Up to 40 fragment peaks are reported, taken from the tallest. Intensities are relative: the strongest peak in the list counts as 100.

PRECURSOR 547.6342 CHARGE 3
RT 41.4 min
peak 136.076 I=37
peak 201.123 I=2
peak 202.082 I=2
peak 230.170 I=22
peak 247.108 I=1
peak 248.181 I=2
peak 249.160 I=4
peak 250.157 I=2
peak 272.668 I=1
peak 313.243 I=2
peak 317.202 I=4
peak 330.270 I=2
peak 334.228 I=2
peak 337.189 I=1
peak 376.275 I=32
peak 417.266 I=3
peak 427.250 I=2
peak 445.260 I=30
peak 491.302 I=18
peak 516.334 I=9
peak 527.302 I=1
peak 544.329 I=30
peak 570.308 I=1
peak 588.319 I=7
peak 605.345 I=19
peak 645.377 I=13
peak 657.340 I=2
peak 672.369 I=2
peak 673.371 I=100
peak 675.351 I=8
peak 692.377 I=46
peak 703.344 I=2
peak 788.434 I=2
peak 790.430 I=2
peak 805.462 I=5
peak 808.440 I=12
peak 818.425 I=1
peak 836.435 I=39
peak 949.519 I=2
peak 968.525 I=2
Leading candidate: (tmt)-SQVEYISNDK(tmt) (high, 99%)
Monoisotopic mass: 1639.8823 Da
Precursor error: -0.9 ppm
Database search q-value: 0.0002
Precursor neutral mass: 1639.881 Da
Order not fixed by the main ion series: none
Peak labels:
imm Y 136.076
internal-IS 201.123
internal-SN 202.082
tag ion 230.170
b1 317.202
y1 376.275
a2 417.266
b2-H2O 427.250
b2 445.260
y2 491.302
a3 516.334
b3-NH3 527.302
b3 544.329
y3-NH3 588.319
y3 605.345
a4 645.377
b4 673.371
y4-NH3 675.351
y4 692.377
y5-NH3 788.434
y5 805.462
a5 808.440
b5-H2O 818.425
b5 836.435
b6 949.519
y6 968.525

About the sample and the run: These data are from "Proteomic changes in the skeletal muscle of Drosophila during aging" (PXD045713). The biological source of the sample is Drosophila melanogaster. Recorded for this sample: run type: fraction series; strain: w1118; material: thorax (skeletal muscle), male; mixed conditions: age 1 week and 8 weeks; fraction: 9. The proteins had been digested by trypsin. The peptide ions were fragmented by HCD; the mass spectrometer was Orbitrap Fusion.